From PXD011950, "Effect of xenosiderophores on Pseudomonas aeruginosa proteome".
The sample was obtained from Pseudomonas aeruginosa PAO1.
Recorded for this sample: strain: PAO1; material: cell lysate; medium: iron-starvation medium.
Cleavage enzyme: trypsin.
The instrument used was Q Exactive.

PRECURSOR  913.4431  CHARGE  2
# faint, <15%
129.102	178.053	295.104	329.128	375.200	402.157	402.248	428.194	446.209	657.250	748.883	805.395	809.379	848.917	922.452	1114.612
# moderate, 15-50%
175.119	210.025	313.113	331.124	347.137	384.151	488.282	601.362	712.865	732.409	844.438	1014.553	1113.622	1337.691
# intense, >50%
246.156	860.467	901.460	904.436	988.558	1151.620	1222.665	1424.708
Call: ESNASDAYKQMILEAR 0.99
Calculated mass: 1824.8676 Da
Explained intensity: 69%
Backbone bonds with an ion: 15 of 15
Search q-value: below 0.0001
From protein: Uncharacterized protein (PA0660, Q9I5R1)
Residues: 207-222
Residues the ladder does not order: none
Peak identities:
  175.12 y1
  246.16 y2
  313.11 b3-H2O
  331.12 b3
  375.20 y3
  384.15 b4-H2O
  402.16 b4
  488.28 y4
  601.36 y5
  657.25 b7-H2O
  712.87 y12^2
  732.41 y6
  805.40 y14^2
  848.92 y15^2
  860.47 y7
  904.44 prec-H2O^2
  988.56 y8
  1151.62 y9
  1222.67 y10
  1337.69 y11
  1424.71 y12